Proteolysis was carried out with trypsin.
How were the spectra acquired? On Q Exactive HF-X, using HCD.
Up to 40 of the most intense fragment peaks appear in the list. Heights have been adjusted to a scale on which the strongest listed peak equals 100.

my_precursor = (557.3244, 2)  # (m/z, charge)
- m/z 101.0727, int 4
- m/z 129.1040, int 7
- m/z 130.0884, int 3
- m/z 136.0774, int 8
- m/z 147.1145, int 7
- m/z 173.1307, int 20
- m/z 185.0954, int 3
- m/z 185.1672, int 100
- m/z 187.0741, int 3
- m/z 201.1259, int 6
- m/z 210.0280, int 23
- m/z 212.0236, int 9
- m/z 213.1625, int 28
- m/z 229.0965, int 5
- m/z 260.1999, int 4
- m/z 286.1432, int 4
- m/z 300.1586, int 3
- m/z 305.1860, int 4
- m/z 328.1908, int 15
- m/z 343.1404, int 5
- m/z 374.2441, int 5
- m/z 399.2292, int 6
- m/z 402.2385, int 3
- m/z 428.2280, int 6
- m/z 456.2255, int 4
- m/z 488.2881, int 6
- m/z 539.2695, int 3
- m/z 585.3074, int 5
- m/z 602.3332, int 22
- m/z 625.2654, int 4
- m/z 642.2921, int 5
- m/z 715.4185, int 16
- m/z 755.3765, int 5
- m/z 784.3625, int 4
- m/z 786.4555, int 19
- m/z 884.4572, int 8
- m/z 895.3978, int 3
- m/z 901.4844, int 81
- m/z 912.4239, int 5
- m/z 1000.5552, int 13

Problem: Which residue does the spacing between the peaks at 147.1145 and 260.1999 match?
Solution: That is a gap of 113.0854, so it matches leucine or isoleucine (L/I) (residue mass 113.0841).

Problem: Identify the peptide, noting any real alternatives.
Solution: IVDAINNNIK
Est. probability: 99%

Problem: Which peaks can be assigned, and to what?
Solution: y1-H2O at 129.1040; y1-NH3 at 130.0884; y1 at 147.1145; a2 at 185.1672; int(DA) at 187.0741; b2 at 213.1625; int(NN) at 229.0965; y2 at 260.1999; int(VDA) at 286.1432; int(DAI) at 300.1586; b3 at 328.1908; int(NNN) at 343.1404; y3 at 374.2441; b4 at 399.2292; int(INNN) at 456.2255; y4 at 488.2881; y5-NH3 at 585.3074; y5 at 602.3332; y6 at 715.4185; y7 at 786.4555; y8-NH3 at 884.4572; y8 at 901.4844; y9 at 1000.5552

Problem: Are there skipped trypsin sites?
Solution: It has none.